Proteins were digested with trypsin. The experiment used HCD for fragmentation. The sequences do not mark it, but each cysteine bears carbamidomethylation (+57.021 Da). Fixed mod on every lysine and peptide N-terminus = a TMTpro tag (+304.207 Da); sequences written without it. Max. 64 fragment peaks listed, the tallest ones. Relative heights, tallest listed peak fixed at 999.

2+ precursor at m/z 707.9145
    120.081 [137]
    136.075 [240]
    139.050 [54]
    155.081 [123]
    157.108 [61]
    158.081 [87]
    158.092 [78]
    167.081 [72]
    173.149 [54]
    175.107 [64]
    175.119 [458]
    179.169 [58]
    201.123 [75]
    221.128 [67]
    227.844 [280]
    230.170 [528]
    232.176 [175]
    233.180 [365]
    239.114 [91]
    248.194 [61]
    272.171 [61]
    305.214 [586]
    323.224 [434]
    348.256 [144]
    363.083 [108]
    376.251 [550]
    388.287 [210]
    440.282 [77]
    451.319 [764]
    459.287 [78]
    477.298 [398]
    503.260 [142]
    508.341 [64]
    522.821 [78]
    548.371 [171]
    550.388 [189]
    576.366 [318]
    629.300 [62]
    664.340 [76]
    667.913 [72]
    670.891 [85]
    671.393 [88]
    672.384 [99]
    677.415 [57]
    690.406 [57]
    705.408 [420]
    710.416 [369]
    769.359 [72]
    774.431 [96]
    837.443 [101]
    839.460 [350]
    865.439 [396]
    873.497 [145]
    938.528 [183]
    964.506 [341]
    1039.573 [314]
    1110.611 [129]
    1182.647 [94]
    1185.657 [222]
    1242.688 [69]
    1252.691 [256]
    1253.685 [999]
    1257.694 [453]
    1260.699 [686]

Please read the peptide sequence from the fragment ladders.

The neutral mass is 1413.814 Da for the 2+ precursor at m/z 707.9145.

With water plus a proton (19.018) as the starting point, the y ladder from the C-terminus reads:
y1 451.319: +432.301 = K(+304.21)
y2 550.388: +99.069 = V
y3 710.416: +160.028 = C(+57.02)
y4 839.460: +129.044 = E
y5 938.528: +99.068 = V
y6 1039.573: +101.045 = T
Last y -> MH+ (whole peptide): 375.25 = A with the terminal +304.21

b series, reading in from the N-terminus, initial value a proton (1.007):
b1 376.251: +375.244 = A with the terminal +304.21
b2 477.298: +101.047 = T
b3 576.366: +99.068 = V
b4 705.408: +129.042 = E
b5 865.439: +160.031 = C(+57.02)
b6 964.506: +99.067 = V
Spacing between the final b ion and MH+ minus water: 432.31 = K(+304.21)

It matches ATVECVK, which is 1413.815 Da by calculation.

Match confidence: 0.99
Fragment ions: 305.21 = whole tag; 348.26 = a1+; 376.25 = b1+; 451.32 = y1+; 459.29 = b2-H2O+; 477.30 = b2+; 548.37 = a3+; 550.39 = y2+; 576.37 = b3+; 677.42 = a4+; 705.41 = b4+; 710.42 = y3+; 837.44 = a5+; 839.46 = y4+; 865.44 = b5+; 938.53 = y5+; 964.51 = b6+; 1039.57 = y6+